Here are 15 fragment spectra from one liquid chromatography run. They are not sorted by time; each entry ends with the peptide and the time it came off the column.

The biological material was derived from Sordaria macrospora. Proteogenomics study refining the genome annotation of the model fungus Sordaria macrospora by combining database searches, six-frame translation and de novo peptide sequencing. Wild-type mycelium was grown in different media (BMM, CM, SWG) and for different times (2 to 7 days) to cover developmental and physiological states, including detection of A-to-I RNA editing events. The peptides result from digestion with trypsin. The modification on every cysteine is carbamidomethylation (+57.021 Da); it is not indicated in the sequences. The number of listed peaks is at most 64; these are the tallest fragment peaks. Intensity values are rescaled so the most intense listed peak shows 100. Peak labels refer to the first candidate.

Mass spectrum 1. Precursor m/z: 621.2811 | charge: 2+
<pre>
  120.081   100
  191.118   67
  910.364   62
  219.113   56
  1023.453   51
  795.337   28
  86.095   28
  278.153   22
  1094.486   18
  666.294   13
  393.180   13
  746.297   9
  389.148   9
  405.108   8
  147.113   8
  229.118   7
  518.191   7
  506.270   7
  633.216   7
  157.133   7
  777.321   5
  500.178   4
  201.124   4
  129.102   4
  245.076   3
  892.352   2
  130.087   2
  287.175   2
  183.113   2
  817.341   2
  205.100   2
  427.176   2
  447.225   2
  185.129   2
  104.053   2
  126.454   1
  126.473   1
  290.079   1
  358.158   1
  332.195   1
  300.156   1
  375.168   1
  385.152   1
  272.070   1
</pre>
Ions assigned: 147.113 is y1 +K, 278.153 is y2 +M, 393.180 is y3 +D, 666.294 is y5 +CL, 795.337 is y6 +E, 910.364 is y7 +D, 1023.453 is y8 +L, 1094.486 is y9 +A, 219.113 is b2 +FA, 332.195 is b3 +L, 447.225 is b4 +D, 129.102 is y1-H2O, 130.087 is y1-NH3, 375.168 is y3-H2O, 777.321 is y6-H2O, 892.352 is y7-H2O, 191.118 is a2, 157.133 is int AL-CO, 185.129 is int AL, 201.124 is int LD-CO, 229.118 is int LD, 245.076 is int DE, 272.070 is int EC-H2O, 290.079 is int EC, 300.156 is int ALD, 358.158 is int LDE, 389.148 is int CLD, 405.108 is int DEC, 518.191 is int LDEC, 86.095 is immonium L/I, 104.053 is immonium M, 120.081 is immonium F
Putative IDs:
1. FALDECLDMK, probability 99%
RT (min): 55.8

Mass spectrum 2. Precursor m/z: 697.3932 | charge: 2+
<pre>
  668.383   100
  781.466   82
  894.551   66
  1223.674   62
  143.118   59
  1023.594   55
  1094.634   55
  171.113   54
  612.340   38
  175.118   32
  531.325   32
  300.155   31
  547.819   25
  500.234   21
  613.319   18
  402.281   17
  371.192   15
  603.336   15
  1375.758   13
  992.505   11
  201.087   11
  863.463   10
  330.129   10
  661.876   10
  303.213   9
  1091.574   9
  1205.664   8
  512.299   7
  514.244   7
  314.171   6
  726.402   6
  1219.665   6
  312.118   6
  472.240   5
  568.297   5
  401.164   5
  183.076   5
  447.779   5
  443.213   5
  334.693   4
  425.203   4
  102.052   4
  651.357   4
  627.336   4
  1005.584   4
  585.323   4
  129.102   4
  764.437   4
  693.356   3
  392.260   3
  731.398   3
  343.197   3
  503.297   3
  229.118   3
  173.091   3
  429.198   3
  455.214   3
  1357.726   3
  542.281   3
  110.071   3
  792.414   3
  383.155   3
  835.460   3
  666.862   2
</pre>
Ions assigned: 175.118 is y1 +R, 303.213 is y2 +K, 402.281 is y3 +V, 531.325 is y4 +E, 668.383 is y5 +H, 781.466 is y6 +L, 894.551 is y7 +L, 447.779 is y7 2+, 1023.594 is y8 +E, 512.299 is y8 2+, 1094.634 is y9 +A, 547.819 is y9 2+, 1223.674 is y10 +E, 612.340 is y10 2+, 661.876 is y11 2+ +V, 171.113 is b2 +AV, 300.155 is b3 +E, 371.192 is b4 +A, 500.234 is b5 +E, 613.319 is b6 +L, 726.402 is b7 +L, 863.463 is b8 +H, 992.505 is b9 +E, 1091.574 is b10 +V, 1219.665 is b11 +K, 651.357 is y5-NH3, 764.437 is y6-NH3, 1005.584 is y8-H2O, 503.297 is y8-H2O 2+, 1205.664 is y10-H2O, 603.336 is y10-H2O 2+, 143.118 is a2, 343.197 is a4, 472.240 is a5, 585.323 is a6, 173.091 is int EA-CO, 183.076 is int EA-H2O, 201.087 is int EA, 229.118 is int VE, 312.118 is int EAE-H2O, 314.171 is int AEL, 330.129 is int EAE, 429.198 is int VEAE, 443.213 is int EAEL, 110.071 is immonium H
Putative IDs:
1. AVEAELLHEVKR, probability 99%
RT (min): 28.5

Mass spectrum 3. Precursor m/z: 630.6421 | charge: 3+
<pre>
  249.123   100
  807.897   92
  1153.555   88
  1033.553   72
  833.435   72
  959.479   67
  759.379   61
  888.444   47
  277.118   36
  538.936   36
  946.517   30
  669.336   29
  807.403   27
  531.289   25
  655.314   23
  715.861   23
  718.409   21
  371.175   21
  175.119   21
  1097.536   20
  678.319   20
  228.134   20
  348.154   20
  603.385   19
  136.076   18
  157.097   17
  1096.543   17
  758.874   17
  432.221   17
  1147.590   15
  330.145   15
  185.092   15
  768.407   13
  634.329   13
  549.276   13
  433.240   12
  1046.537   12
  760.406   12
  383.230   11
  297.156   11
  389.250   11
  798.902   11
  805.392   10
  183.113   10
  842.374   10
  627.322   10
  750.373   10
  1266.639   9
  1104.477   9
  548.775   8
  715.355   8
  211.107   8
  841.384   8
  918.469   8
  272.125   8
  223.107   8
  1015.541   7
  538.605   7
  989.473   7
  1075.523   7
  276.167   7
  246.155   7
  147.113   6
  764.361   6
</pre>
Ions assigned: 175.119 is y1 +R, 432.221 is y3 +QE, 531.289 is y4 +V, 888.444 is y7 +EEV, 959.479 is y8 +A, 1096.543 is y9 +H, 548.775 is y9 2+, 1153.555 is y10 +G, 1266.639 is y11 +L, 715.355 is y12 2+ +Y, 758.874 is y13 2+ +S, 807.403 is y14 2+ +P, 538.605 is y14 3+, 277.118 is b2 +FE, 249.123 is a2, 330.145 is int PSY-H2O, 348.154 is int PSY, 136.076 is immonium Y
Putative IDs:
1. FEPSYLGHAEEVVQER, probability 99%
RT (min): 46.3

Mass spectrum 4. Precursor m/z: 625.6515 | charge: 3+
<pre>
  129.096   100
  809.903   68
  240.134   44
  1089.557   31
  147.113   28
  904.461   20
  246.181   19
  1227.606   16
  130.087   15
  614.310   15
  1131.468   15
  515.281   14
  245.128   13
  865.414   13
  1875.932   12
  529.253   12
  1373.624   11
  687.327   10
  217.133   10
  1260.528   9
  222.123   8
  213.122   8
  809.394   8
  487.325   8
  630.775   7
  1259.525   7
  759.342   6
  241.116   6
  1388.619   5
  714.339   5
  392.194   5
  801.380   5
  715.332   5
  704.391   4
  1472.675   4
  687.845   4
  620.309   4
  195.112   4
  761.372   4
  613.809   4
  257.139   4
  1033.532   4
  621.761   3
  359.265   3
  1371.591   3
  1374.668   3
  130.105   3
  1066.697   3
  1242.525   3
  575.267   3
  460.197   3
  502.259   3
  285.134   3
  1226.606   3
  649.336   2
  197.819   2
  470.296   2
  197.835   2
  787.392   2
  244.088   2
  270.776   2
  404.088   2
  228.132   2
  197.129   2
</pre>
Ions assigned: 147.113 is y1 +K, 246.181 is y2 +V, 359.265 is y3 +L, 487.325 is y4 +Q, 904.461 is y8, 1089.557 is y10 +GQ, 1226.606 is y11 +H, 613.809 is y11 2+, 809.394 is y14 2+ +PFF, 502.259 is b4, 649.336 is b5 +F, 1388.619 is b12, 130.087 is y1-NH3, 470.296 is y4-NH3, 865.414 is y15-NH3 2+, 240.134 is b2-H2O, 241.116 is b2-NH3, 1371.591 is b12-NH3, 392.194 is int PFF, 529.253 is int PFFH, 714.339 is int PFFHGQ
Putative IDs:
1. KEPFFHGQSNTDQLVK, probability 99%
RT (min): 25.6

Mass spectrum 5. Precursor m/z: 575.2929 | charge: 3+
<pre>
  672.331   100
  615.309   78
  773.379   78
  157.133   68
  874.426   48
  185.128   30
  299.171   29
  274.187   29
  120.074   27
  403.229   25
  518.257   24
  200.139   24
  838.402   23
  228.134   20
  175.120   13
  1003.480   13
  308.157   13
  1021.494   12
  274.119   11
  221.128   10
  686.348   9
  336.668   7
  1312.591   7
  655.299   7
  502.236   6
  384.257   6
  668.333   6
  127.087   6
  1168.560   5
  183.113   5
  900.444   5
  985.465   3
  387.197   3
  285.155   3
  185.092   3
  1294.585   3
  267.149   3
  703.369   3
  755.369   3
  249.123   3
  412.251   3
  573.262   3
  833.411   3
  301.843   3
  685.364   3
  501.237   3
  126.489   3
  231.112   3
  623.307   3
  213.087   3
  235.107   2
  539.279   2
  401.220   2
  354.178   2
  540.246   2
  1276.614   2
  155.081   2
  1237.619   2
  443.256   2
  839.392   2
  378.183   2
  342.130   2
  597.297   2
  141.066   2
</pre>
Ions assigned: 175.120 is y1 +R, 274.187 is y2 +V, 403.229 is y3 +E, 518.257 is y4 +D, 615.309 is y5 +P, 308.157 is y5 2+, 672.331 is y6 +G, 336.668 is y6 2+, 773.379 is y7 +T, 387.197 is y7 2+, 874.426 is y8 +T, 1021.494 is y9 +F, 1168.560 is y10 +F, 185.128 is b2 +AL, 299.171 is b3 +N, 412.251 is b4 +L, 703.369 is b7 +GSF, 597.297 is y5-H2O, 655.299 is y6-NH3, 755.369 is y7-H2O, 378.183 is y7-H2O 2+, 1003.480 is y9-H2O, 539.279 is b6-NH3, 685.364 is b7-H2O, 686.348 is b7-NH3, 833.411 is b8-NH3, 157.133 is a2, 384.257 is a4, 127.087 is int GP-CO, 155.081 is int GP, 185.092 is int PD-CO, 200.139 is int LN-CO, 213.087 is int PD, 221.128 is int FT-CO, 228.134 is int LN, 231.112 is int FT-H2O, 235.107 is int SF, 249.123 is int FT, 285.155 is int NLG, 342.130 is int PDE
Putative IDs:
1. ALNLGSFFTTGPDEVR, probability 99%
RT (min): 78.6

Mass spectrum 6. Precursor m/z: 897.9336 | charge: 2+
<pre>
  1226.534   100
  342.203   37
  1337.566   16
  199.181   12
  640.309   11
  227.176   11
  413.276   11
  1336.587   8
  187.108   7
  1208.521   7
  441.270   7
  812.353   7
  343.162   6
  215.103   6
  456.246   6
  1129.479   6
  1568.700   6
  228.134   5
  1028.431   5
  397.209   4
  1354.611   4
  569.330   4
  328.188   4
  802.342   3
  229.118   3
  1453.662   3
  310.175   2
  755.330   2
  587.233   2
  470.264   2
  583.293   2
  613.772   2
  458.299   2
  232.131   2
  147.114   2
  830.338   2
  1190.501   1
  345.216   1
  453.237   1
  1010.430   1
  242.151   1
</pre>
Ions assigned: 147.114 is y1 +K, 310.175 is y2 +Y, 397.209 is y3 +S, 583.293 is y4 +W, 640.309 is y5 +G, 755.330 is y6 +D, 812.353 is y7 +G, 1028.431 is y9 +ES, 1129.479 is y10 +T, 1226.534 is y11 +P, 613.772 is y11 2+, 1453.662 is y13 +VQ, 1568.700 is y14 +D, 227.176 is b2 +IL, 342.203 is b3 +D, 441.270 is b4 +V, 569.330 is b5 +Q, 1010.430 is y9-H2O, 1208.521 is y11-H2O, 1336.587 is y12-H2O, 1337.566 is y12-NH3, 199.181 is a2, 413.276 is a4, 187.108 is int DV-CO, 215.103 is int DV, 228.134 is int VQ, 229.118 is int LD, 328.188 is int LDV, 343.162 is int DVQ, 456.246 is int LDVQ, 587.233 is int PTESGD
Putative IDs:
1. ILDVQPTESGDGWSYK, probability 99%
RT (min): 54.5

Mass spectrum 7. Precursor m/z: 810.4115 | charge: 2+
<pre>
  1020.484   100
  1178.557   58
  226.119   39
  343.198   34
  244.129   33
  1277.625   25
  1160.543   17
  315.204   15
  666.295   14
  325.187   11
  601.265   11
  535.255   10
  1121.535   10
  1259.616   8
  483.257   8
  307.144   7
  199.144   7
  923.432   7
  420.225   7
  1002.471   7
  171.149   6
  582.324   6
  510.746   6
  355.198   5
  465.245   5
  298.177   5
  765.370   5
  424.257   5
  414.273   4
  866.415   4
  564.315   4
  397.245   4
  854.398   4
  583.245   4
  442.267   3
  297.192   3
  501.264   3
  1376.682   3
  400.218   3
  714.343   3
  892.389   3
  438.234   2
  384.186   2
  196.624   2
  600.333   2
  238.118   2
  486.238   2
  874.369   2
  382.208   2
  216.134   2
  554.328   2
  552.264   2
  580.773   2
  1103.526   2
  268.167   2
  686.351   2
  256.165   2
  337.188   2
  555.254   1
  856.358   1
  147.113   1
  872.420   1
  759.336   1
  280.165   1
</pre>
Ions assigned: 147.113 is y1 +K, 307.144 is y2 +C, 420.225 is y3 +L, 535.255 is y4 +D, 666.295 is y5 +M, 765.370 is y6 +V, 866.415 is y7 +T, 923.432 is y8 +G, 1020.484 is y9 +P, 510.746 is y9 2+, 1121.535 is y10 +T, 1178.557 is y11 +G, 1277.625 is y12 +V, 1376.682 is y13 +V, 244.129 is b3 +GSV, 343.198 is b4 +V, 442.267 is b5 +V, 600.333 is b7 +GT, 1002.471 is y9-H2O, 1103.526 is y10-H2O, 552.264 is y10-H2O 2+, 1160.543 is y11-H2O, 580.773 is y11-H2O 2+, 1259.616 is y12-H2O, 226.119 is b3-H2O, 325.187 is b4-H2O, 424.257 is b5-H2O, 582.324 is b7-H2O, 216.134 is a3, 315.204 is a4, 414.273 is a5, 171.149 is int VV-CO, 199.144 is int VV, 256.165 is int VVG, 355.198 is int VGTP, 486.238 is int PGTVM, 601.265 is int PGTVMD
Putative IDs:
1. GSVVVGTPGTVMDLCK, probability 99%
RT (min): 56.0

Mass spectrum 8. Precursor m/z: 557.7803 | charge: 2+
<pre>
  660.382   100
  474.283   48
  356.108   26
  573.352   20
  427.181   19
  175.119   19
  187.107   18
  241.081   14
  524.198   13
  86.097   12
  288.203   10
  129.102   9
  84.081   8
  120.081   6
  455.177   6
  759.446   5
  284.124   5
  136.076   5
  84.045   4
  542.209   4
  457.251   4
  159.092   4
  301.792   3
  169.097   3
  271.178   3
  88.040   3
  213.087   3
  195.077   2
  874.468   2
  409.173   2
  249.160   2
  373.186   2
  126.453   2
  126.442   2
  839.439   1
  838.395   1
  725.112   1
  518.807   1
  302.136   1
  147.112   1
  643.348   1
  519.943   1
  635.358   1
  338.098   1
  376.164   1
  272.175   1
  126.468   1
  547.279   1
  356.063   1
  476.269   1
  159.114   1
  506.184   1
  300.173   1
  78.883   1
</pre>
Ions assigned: 175.119 is y1 +R, 288.203 is y2 +L, 474.283 is y3 +W, 573.352 is y4 +V, 660.382 is y5 +S, 759.446 is y6 +V, 241.081 is b2 +[-17.0265]-QE, 356.108 is b3 +D, 455.177 is b4 +V, 542.209 is b5 +S, 271.178 is y2-NH3, 457.251 is y3-NH3, 338.098 is b3-H2O, 524.198 is b5-H2O, 84.045 is a1, 213.087 is a2, 427.181 is a4, 159.114 is int VS-CO, 169.097 is int VS-H2O, 187.107 is int VS, 272.175 is int WL-CO, 284.124 is int DVS-H2O, 300.173 is int WL, 302.136 is int DVS, 373.186 is int SVW, 86.097 is immonium L/I, 88.040 is immonium D, 159.092 is immonium W
Putative IDs:
1. [-17.0265]-QEDVSVWLR, probability 99%
RT (min): 76.5

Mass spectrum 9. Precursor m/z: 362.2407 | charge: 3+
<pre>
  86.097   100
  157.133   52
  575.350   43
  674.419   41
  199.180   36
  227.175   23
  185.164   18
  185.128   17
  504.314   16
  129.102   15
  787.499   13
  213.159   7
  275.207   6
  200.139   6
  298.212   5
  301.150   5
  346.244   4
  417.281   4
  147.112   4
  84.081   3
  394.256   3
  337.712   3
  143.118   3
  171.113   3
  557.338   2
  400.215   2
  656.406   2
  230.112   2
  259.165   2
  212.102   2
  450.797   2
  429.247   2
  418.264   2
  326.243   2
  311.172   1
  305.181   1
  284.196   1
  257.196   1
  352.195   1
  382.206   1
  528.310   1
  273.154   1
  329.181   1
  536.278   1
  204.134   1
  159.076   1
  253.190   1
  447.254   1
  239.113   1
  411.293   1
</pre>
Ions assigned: 147.112 is y1 +K, 275.207 is y2 +K, 346.244 is y3 +A, 417.281 is y4 +A, 504.314 is y5 +S, 575.350 is y6 +A, 674.419 is y7 +V, 337.712 is y7 2+, 787.499 is y8 +L, 394.256 is y8 2+, 450.797 is y9 2+ +I, 185.128 is b2 +AL, 298.212 is b3 +I, 411.293 is b4 +L, 129.102 is y1-H2O, 257.196 is y2-H2O, 557.338 is y6-H2O, 656.406 is y7-H2O, 157.133 is a2, 143.118 is int VA-CO, 159.076 is int AS, 171.113 is int VA, 185.164 is int LV-CO, 199.180 is int LI-CO, 200.139 is int AK, 212.102 is int ASA-H2O, 213.159 is int LV, 227.175 is int LI, 230.112 is int ASA, 284.196 is int LVA, 301.150 is int ASAA, 326.243 is int ILV, 329.181 is int VASA, 84.081 is immonium K-NH3, 86.097 is immonium L/I
Putative IDs:
1. ALILVASAAKK, probability 99%
RT (min): 27.0

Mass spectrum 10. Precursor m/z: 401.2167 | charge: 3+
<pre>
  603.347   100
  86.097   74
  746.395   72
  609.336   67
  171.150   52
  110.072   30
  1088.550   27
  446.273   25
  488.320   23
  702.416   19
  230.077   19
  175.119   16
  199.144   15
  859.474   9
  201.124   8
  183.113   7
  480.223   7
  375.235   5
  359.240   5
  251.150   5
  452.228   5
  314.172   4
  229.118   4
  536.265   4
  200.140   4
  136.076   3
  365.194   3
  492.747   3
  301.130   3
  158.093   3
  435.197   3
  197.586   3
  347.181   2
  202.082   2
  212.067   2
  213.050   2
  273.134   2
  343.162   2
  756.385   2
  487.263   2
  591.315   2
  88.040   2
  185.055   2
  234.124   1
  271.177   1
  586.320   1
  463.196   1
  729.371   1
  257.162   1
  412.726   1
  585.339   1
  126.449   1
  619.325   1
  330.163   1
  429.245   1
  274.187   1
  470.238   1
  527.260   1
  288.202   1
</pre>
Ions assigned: 175.119 is y1 +R, 288.202 is y2 +L, 359.240 is y3 +A, 446.273 is y4 +S, 609.336 is y5 +Y, 746.395 is y6 +H, 859.474 is y7 +L, 487.263 is y8 2+ +N, 1088.550 is y9 +D, 229.118 is b2 +LD, 343.162 is b3 +N, 158.093 is y1-NH3, 271.177 is y2-NH3, 429.245 is y4-NH3, 729.371 is y6-NH3, 536.265 is y9-NH3 2+, 201.124 is a2, 202.082 is int DN-CO, 230.077 is int DN, 251.150 is int LH, 273.134 is int HY-CO, 301.130 is int HY, 365.194 is int NLH, 480.223 is int DNLH, 86.097 is immonium L/I, 88.040 is immonium D, 110.072 is immonium H, 136.076 is immonium Y
Putative IDs:
1. LDNLHYSALR, probability 99%
RT (min): 27.0

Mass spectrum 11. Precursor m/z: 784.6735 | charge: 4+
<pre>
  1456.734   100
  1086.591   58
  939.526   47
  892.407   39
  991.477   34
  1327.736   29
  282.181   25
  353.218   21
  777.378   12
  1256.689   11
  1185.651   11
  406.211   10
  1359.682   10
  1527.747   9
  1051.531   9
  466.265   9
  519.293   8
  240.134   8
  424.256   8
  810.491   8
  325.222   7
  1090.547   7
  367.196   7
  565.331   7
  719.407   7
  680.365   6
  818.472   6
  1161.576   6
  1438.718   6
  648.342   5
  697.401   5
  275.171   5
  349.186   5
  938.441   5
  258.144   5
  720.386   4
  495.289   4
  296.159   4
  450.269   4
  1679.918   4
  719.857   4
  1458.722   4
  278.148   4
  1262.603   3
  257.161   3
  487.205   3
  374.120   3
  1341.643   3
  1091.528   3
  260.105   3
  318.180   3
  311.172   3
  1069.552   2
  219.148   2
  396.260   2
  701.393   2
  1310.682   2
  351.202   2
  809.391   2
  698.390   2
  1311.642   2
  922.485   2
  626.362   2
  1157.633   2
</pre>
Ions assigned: 275.171 is y2 +QK, 406.211 is y3 +M, 519.293 is y4 +L, 648.342 is y5 +E, 777.378 is y6 +E, 892.407 is y7 +D, 991.477 is y8 +V, 1090.547 is y9 +V, 1161.576 is y10 +A, 1359.682 is y12 +PT, 1456.734 is y13 +P, 1527.747 is y14 +A, 626.362 is b6, 697.401 is b7 +A, 810.491 is b8 +L, 939.526 is b9 +E, 1086.591 is b10 +F, 1185.651 is b11 +V, 1256.689 is b12 +A, 1327.736 is b13 +A, 257.161 is y2-H2O, 258.144 is y2-NH3, 1438.718 is y13-H2O, 719.857 is y13-H2O 2+, 495.289 is b5-NH3, 680.365 is b7-NH3, 922.485 is b9-NH3, 1069.552 is b10-NH3, 240.134 is int AAP, 260.105 is int MQ, 278.148 is int PPT-H2O, 282.181 is int PAL, 296.159 is int PPT, 311.172 is int AAPA, 318.180 is int FVA, 353.218 is int APAL, 367.196 is int APPT, 374.120 is int DEE, 450.269 is int PALAP, 466.265 is int PPTAV, 487.205 is int DEEL, 565.331 is int PPTAVV
Putative IDs:
1. KLVGNNALEFVAAPALAPPTAVVDEELMQK, probability 99%
RT (min): 90.4

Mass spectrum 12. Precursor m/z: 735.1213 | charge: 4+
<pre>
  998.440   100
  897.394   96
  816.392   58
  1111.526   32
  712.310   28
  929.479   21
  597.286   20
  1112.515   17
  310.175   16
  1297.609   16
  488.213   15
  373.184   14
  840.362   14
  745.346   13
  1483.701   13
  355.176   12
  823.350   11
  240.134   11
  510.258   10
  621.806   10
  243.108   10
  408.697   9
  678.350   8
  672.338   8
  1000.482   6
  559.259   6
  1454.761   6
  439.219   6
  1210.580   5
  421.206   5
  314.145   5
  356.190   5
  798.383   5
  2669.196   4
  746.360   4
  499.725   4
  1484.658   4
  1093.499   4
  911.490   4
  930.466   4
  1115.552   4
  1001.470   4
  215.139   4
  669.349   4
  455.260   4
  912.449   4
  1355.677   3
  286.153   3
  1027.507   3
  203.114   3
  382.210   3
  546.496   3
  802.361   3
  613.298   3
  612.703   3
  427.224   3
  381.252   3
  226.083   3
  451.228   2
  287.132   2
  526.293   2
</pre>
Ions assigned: 310.175 is y2 +YK, 439.219 is y3 +E, 510.258 is y4 +A, 597.286 is y5 +S, 712.310 is y6 +D, 840.362 is y7 +Q, 897.394 is y8 +G, 998.440 is y9 +T, 499.725 is y9 2+, 1111.526 is y10 +I, 1210.580 is y11 +V, 1297.609 is y12 +S, 1483.701 is y13 +W, 912.449 is y16 2+ +QLV, 745.346 is b7, 373.184 is b7 2+, 816.392 is b8 +A, 408.697 is b8 2+, 929.479 is b9 +I, 621.806 is b12 2+ +ANQ, 1355.677 is b13 +L, 678.350 is b13 2+, 1454.761 is b14 +V, 421.206 is y3-H2O, 823.350 is y7-NH3, 1093.499 is y10-H2O, 240.134 is b2-H2O, 613.298 is b6-NH3, 798.383 is b8-H2O, 669.349 is b13-H2O 2+, 215.139 is int IT, 243.108 is int NQ, 286.153 is int VW, 287.132 is int TGQ, 314.145 is int ANQ, 356.190 is int NQL, 455.260 is int NQLV, 488.213 is int PGFAD
Putative IDs:
1. KEPGFADAIANQLVWSVITGQDSAEYK, probability 99%
RT (min): 98.9

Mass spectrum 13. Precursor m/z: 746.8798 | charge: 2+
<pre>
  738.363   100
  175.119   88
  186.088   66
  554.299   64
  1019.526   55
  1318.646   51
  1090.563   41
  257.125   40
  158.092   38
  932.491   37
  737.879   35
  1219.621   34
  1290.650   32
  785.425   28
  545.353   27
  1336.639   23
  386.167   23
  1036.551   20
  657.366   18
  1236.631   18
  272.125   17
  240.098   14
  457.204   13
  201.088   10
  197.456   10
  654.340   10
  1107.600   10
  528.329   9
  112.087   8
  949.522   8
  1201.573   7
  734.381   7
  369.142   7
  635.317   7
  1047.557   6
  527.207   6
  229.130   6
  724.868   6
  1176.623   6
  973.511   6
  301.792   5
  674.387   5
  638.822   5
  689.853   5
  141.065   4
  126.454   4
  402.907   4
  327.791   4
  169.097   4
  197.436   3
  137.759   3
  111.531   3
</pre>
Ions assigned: 175.119 is y1 +R, 545.353 is y4 +TIR, 949.522 is y7 +FQE, 1036.551 is y8 +S, 1107.600 is y9 +A, 554.299 is y9 2+, 1236.631 is y10 +E, 654.340 is y11 2+ +A, 689.853 is y12 2+ +A, 186.088 is b2 +NA, 257.125 is b3 +A, 386.167 is b4 +E, 457.204 is b5 +A, 1318.646 is b12, 528.329 is y4-NH3, 657.366 is y5-NH3, 785.425 is y6-NH3, 932.491 is y7-NH3, 1019.526 is y8-NH3, 1090.563 is y9-NH3, 1290.650 is y11-NH3, 240.098 is b3-NH3, 369.142 is b4-NH3, 527.207 is b6-NH3, 158.092 is a2, 229.130 is a3, 737.879 is prec-H2O 2+, 738.363 is prec-NH3 2+, 201.088 is int AE, 272.125 is int AAE, 112.087 is immonium R-NH3
Putative IDs:
1. NAAEASFQETIRR, probability 99%
RT (min): 23.7

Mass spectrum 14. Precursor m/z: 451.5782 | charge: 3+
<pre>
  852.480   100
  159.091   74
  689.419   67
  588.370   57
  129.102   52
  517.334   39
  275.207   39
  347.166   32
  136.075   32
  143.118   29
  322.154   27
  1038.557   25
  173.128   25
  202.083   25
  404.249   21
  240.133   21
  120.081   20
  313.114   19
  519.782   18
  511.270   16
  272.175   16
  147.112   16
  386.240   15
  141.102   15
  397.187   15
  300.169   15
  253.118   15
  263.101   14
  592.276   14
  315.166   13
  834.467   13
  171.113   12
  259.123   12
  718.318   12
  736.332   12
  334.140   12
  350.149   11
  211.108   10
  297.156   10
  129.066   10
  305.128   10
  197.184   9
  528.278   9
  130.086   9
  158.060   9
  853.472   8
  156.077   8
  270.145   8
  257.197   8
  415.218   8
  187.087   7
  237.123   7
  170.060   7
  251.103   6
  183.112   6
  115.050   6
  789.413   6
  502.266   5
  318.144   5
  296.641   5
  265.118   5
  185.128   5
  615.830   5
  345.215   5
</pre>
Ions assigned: 147.112 is y1 +K, 275.207 is y2 +K, 404.249 is y3 +E, 517.334 is y4 +L, 588.370 is y5 +A, 689.419 is y6 +T, 345.215 is y6 2+, 852.480 is y7 +Y, 1038.557 is y8 +W, 519.782 is y8 2+, 202.083 is b2 +NS, 315.166 is b3 +L, 129.102 is y1-H2O, 130.086 is y1-NH3, 257.197 is y2-H2O, 386.240 is y3-H2O, 834.467 is y7-H2O, 511.270 is y8-NH3 2+, 297.156 is b3-H2O, 185.128 is int AL, 237.123 is int YT-CO, 265.118 is int YT, 272.175 is int LW-CO, 300.169 is int LW, 322.154 is int WY-CO, 350.149 is int WY, 415.218 is int TALE, 136.075 is immonium Y, 159.091 is immonium W
Putative IDs:
1. NSLWYTALEKK, probability 99%
RT (min): 42.8

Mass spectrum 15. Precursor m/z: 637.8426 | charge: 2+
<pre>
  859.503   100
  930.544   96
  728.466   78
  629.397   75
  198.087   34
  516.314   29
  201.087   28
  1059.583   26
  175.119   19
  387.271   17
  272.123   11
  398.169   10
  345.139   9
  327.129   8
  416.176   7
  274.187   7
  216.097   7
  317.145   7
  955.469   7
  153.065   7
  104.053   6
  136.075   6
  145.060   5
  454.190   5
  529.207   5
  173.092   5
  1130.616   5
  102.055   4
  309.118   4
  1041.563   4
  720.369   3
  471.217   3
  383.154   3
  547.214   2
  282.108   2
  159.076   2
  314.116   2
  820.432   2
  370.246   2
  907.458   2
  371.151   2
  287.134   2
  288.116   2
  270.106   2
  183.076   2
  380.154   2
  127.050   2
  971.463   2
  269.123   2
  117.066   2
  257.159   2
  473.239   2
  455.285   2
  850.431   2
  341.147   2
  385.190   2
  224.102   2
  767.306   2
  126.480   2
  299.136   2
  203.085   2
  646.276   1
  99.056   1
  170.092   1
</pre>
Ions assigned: 175.119 is y1 +R, 274.187 is y2 +V, 387.271 is y3 +L, 516.314 is y4 +E, 629.397 is y5 +L, 728.466 is y6 +V, 859.503 is y7 +M, 930.544 is y8 +A, 1059.583 is y9 +E, 1130.616 is y10 +A, 145.060 is b2 +GS, 216.097 is b3 +A, 345.139 is b4 +E, 416.176 is b5 +A, 547.214 is b6 +M, 646.276 is b7 +V, 257.159 is y2-NH3, 370.246 is y3-NH3, 1041.563 is y9-H2O, 127.050 is b2-H2O, 198.087 is b3-H2O, 327.129 is b4-H2O, 398.169 is b5-H2O, 529.207 is b6-H2O, 117.066 is a2, 317.145 is a4, 159.076 is int SA, 173.092 is int AE-CO, 183.076 is int AE-H2O, 201.087 is int AE, 203.085 is int AM, 270.106 is int SAE-H2O, 272.123 is int AEA, 288.116 is int SAE, 455.285 is int VLEL, 473.239 is int MVLE, 102.055 is immonium E, 104.053 is immonium M
Putative IDs:
1. GSAEAMVLELVR, probability 99%
RT (min): 72.3